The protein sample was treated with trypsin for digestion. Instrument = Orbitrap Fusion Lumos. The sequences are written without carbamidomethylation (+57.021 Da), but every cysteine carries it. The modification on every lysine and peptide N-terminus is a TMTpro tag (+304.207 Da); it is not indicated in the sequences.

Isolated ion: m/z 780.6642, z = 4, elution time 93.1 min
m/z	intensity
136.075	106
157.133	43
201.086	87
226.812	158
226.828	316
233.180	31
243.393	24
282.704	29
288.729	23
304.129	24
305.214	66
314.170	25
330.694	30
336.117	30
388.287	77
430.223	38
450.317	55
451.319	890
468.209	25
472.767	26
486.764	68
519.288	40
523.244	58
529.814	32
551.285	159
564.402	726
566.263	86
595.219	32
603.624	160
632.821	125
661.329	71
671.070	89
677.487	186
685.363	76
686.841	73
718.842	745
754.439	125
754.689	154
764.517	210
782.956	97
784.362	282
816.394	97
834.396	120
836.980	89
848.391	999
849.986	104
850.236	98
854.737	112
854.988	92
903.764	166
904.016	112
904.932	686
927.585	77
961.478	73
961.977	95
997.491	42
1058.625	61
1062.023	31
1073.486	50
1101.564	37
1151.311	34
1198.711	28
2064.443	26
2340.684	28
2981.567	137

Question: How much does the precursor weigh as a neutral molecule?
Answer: 3118.628 Da, i.e. (m/z − 1.00728) × 4.

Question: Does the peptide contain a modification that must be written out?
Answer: Yes. On the peptide: oxidation on M1.

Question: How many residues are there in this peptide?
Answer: Peptide length = 22 residues.

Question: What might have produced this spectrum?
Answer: M(+15.99)VHNGIEYGDMQLIAEAYSLLK (99%)

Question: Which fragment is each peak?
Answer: 136.075 -> immonium Y | 201.086 -> AE internal | 282.704 -> y2++ | 305.214 -> cleaved tag | 314.170 -> IAE internal | 336.117 -> YGD internal | 430.223 -> b5++ | 451.319 -> y1 | 486.764 -> b6++ | 551.285 -> b7++ | 564.402 -> y2 | 632.821 -> b8++ | 661.329 -> b9++ | 677.487 -> y3 | 718.842 -> b10++ | 764.517 -> y4 | 784.362 -> b11++ | 848.391 -> b12++ | 904.932 -> b13++ | 927.585 -> y5 | 961.478 -> b14++ | 961.977 -> b14++ isotope | 1101.564 -> b7

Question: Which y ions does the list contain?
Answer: y1, y2, y3, y4 and y5.

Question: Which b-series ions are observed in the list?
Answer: b5, b6, b7, b8, b9, b10, b11, b12, b13 and b14.

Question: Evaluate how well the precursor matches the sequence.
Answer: Using the theoretical m/z of 780.6655, one obtains an error of -1.6 ppm.

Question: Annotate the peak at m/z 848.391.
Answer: You are looking at b12++ at m/z 848.391, which corresponds to the first 12 residues (MVHNGIEYGDMQ), charge 2+.